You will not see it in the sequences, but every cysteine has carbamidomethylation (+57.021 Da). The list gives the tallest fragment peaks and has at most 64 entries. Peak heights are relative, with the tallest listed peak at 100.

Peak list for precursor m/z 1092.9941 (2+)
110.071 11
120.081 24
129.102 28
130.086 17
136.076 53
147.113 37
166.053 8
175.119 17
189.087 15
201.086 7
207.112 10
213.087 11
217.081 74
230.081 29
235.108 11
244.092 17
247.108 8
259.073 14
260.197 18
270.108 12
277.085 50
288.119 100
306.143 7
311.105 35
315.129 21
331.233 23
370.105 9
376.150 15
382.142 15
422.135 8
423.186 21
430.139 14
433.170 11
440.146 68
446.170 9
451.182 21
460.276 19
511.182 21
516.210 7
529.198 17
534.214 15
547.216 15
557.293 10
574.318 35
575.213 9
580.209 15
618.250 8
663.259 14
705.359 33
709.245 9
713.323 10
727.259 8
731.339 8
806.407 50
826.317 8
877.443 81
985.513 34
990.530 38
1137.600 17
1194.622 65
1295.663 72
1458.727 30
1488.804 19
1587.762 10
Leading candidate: SEAYM[Oxidation]EYTGFIATMNEAIK (near certain)
PTMs: oxidation on M5
Chemical formula: C96H145N21O33S2
Error: -0.9 ppm
Explained intensity: 82%
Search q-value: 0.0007
Labelled peaks: 120.081 F immonium, 129.102 y(1)-18, 130.086 y(1)-17, 136.076 Y immonium, 147.113 y(1), 189.087 a(2), 201.086 EA internal, 207.112 AY-28 internal, 217.081 b(2), 235.108 AY internal, 244.092 NE internal, 259.073 M[Oxidation]E-18 internal, 260.197 y(2), 270.108 b(3)-18, 277.085 M[Oxidation]E internal, 288.119 b(3), 306.143 TGF internal, 311.105 YM[Oxidation] internal, 315.129 NEA internal, 331.233 y(3), 382.142 AYM[Oxidation] internal, 422.135 YM[Oxidation]E-18 internal, 423.186 a(4), 433.170 b(4)-18, 440.146 YM[Oxidation]E internal, 446.170 MNEA internal, 451.182 b(4), 460.276 y(4), 511.182 EAYM[Oxidation] internal, 557.293 y(5)-17, 574.318 y(5), 580.209 b(5)-18, 663.259 b(6)-64, 705.359 y(6), 709.245 b(6)-18, 727.259 b(6), 806.407 y(7), 877.443 y(8), 990.530 y(9), 1137.600 y(10), 1194.622 y(11), 1295.663 y(12), 1458.727 y(13), 1587.762 y(14)

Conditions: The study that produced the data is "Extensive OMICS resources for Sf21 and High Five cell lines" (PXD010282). Organisms in this study: Spodoptera frugiperda and Trichoplusia ni. Recorded for this sample: strain: Sf21; material: cells; extract: tryptic peptides, high pH reversed-phase prefractionated; method: MaxQuant Andromeda peak list, HCD FTMS. Digestion of the proteins employed trypsin. Fragment peaks have been charge-reduced to 1+ wherever their charge could be determined.